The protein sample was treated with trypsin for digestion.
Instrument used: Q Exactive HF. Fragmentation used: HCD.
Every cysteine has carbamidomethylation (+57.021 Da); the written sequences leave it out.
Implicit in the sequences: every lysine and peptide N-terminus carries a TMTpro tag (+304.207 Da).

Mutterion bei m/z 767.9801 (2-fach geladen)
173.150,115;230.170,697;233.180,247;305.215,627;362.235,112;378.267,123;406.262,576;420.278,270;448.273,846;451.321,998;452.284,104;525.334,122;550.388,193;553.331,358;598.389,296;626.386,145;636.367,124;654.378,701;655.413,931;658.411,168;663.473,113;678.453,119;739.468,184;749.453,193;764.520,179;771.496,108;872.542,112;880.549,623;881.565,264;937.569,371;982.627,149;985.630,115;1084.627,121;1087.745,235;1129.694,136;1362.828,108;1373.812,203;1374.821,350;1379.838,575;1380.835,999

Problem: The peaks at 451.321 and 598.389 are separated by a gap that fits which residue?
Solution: The gap is 147.068, which matches phenylalanine (F), residue mass 147.068.

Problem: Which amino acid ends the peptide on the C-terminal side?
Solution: Residue: lysine (K).

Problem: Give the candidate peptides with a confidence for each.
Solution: TFTLLGFK
Assignment confidence: secure, 99%

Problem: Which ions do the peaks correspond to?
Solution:
  305.215 intact tag
  378.267 a1
  406.262 b1
  451.321 y1
  525.334 a2
  553.331 b2
  598.389 y2
  626.386 a3
  636.367 b3-H2O
  654.378 b3
  655.413 y3
  749.453 b4-H2O
  880.549 b5
  937.569 b6
  982.627 y6
  1084.627 b7
  1129.694 y7

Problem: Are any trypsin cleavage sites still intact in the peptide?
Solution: Zero.

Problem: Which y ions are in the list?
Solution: y1, y2, y3, y6 and y7.